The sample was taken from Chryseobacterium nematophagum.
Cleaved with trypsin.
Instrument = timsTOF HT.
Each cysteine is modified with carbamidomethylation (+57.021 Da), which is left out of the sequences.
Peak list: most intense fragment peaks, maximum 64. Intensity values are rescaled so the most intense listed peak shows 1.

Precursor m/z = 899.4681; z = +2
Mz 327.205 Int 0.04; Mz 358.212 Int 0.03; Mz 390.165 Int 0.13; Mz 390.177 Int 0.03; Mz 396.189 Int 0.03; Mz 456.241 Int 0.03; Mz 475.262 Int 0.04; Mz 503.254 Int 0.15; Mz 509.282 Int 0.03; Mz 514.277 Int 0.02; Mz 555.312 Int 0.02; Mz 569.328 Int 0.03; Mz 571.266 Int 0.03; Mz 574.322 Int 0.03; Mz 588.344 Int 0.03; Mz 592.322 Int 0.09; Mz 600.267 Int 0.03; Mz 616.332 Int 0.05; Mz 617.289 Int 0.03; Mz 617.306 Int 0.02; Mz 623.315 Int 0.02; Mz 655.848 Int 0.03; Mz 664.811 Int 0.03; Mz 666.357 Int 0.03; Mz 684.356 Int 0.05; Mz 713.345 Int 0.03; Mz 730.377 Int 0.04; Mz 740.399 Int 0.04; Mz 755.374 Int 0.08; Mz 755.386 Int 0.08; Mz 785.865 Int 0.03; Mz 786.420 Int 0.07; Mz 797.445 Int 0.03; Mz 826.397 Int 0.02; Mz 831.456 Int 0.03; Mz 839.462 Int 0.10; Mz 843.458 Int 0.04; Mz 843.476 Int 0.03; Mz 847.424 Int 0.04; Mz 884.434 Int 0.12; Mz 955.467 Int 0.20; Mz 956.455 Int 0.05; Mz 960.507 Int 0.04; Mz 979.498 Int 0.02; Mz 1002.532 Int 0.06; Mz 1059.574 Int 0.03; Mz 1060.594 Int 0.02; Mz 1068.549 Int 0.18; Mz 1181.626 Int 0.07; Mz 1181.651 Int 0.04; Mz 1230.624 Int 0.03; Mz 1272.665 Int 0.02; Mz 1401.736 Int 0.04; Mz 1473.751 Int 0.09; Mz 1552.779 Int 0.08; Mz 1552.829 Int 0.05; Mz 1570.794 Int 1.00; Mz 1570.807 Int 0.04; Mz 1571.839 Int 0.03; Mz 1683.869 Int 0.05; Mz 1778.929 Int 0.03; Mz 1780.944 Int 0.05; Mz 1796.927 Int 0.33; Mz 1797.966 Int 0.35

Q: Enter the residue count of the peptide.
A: Number of residues: 15.

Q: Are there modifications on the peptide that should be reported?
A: No reportable modification.

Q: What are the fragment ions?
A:
y13 1570.79
y8 955.47
y9 1068.55
int. IPYE 503.25
int. PYE 390.17
y7 884.43
y5 592.32
y12 1473.75
y6 755.39
y13-H2O 1552.78
y10 1181.63
int. PYEII 616.33
y14 1683.87
b7 843.46
b6 730.38
b6-NH3 713.35
y11²⁺ 655.85
b5 617.29
b5-NH3 600.27
y3 358.21
b14²⁺ 826.40

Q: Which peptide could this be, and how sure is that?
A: NIPYEIIAEYPHNPK (firm)